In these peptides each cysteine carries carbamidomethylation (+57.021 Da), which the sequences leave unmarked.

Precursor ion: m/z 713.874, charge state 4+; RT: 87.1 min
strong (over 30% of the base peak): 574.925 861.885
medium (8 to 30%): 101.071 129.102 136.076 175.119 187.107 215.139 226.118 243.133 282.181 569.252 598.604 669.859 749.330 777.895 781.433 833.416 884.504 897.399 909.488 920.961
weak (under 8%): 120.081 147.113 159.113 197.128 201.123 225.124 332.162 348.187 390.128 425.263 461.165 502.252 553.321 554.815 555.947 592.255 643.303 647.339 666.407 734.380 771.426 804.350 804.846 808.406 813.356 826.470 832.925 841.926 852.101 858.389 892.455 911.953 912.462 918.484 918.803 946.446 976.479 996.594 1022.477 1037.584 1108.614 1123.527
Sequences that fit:
1) VSLLKDDLQGTQSETEAKQDIQHLR [confident]
PTMs: none
Elemental formula: C120H202N36O44
Bonds covered: 19 of 24
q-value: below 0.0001
Protein match: Sarcolemmal membrane-associated protein (Slmap, Q3URD3)
Precursor neutral mass: 2851.467 Da
Residues whose order the peaks leave open: L3-D7, H23-L24
Annotated peaks: {"101.071": "imm Q", "159.113": "a2", "175.119": "y1", "187.107": "b2", "282.181": "b3-H2O", "425.263": "y3", "553.321": "y4", "554.815": "y9^2", "666.407": "y5", "669.859": "y11^2", "734.380": "y12^2", "771.426": "b7", "777.895": "y13^2", "781.433": "y6", "808.406": "b15^2", "832.925": "y14-H2O^2", "833.416": "y14-NH3^2", "841.926": "y14^2", "884.504": "b8", "892.455": "y15^2", "909.488": "y7", "911.953": "y16-H2O^2", "912.462": "y16-H2O^2 M+1", "918.484": "y24^3", "920.961": "y16^2", "976.479": "y17-NH3^2", "1037.584": "y8", "1108.614": "y9"}

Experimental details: The biological source of the sample is Mus musculus. Sample details: genotype: wild type; material: intestine; extract: integral membrane fraction (carbonate-extracted); time: adult. The proteins had been digested by trypsin.